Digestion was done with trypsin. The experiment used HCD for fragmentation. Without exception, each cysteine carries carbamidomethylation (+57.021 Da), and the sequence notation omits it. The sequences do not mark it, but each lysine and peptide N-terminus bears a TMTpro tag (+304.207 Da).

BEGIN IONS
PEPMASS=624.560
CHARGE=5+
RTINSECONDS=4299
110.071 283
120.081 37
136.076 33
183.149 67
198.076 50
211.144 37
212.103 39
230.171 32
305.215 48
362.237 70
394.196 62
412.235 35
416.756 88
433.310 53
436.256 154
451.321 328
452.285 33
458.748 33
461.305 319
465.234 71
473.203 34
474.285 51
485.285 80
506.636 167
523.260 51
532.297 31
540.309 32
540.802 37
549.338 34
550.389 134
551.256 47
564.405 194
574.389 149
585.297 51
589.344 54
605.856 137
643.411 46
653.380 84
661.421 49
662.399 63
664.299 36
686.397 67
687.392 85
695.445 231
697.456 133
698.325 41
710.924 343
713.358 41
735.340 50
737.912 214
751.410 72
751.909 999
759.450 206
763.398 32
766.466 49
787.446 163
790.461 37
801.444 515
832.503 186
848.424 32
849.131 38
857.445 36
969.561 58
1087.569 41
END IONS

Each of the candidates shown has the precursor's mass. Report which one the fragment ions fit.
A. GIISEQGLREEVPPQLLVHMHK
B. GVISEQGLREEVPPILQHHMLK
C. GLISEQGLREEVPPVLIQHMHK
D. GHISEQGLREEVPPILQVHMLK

B - GVISEQGLREEVPPILQHHMLK.

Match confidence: high, 99%
Peak assignments:
y1	451.321
y2	564.405
y3	695.445
y4	832.503
y4++	416.756
y5	969.561
y5++	485.285
y7++	605.856
y8++	662.399
y9++	710.924
y9+++	474.285
y10++	759.450
y10+++	506.636
y19+++	849.131
b1	362.237
b2	461.305
b3	574.389
b4	661.421
b5	790.461
b10++	687.392
b11++	751.909
b12++	801.444
y6-NH3++	540.802
b4-H2O	643.411
a2	433.310
internal PI-CO	183.149
internal PI	211.144
internal PILQ	452.285
internal PPILQ	549.338
internal PILQH	589.344
internal PPILQH	686.397
immonium H	110.071
tag ion	305.215